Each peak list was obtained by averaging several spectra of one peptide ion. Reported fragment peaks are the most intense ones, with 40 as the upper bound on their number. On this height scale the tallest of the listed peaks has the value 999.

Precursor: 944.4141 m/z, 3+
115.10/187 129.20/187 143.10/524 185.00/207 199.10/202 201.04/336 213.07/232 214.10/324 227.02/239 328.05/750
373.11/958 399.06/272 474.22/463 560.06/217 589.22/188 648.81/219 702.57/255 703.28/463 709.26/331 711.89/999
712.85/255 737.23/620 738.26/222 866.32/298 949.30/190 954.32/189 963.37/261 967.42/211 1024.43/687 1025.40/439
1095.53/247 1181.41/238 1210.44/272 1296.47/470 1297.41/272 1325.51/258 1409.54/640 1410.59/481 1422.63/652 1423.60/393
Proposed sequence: AAAEEAGHPEW[Oxidation]DLLDDAGTYNDTPEK
Estimated probability: 99%
Alternatives: none in contention
Mods: oxidation on W11
Molecular formula: C121H175N31O48
Explained intensity: 48%
Bond coverage: 14 of 25
Protein match: Beta-amylase (BMY1, P55005)
Residues: 217-242
Order taken from the database: E4-H8, P9-E10, W11-L14, P24-K26
Assigned peaks: y3 373.11 | y9 1024.43 | b8 737.23 | b2 143.10 | y4 474.22 | y6 703.28 | y9+i 1025.40 | a8 709.26 | b3 214.10 | y7 866.32 | y11 1210.44 | b10 963.37 | y12 1325.51 | y10 1095.53 | b8+i 738.26 | y8 967.42 | y8-H2O 949.30 | y5 589.22 | a2 115.10

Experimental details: The biological material was derived from Zea mays. The fragments were produced by HCD. Fragment masses are of low resolution, good to about 0.5 m/z.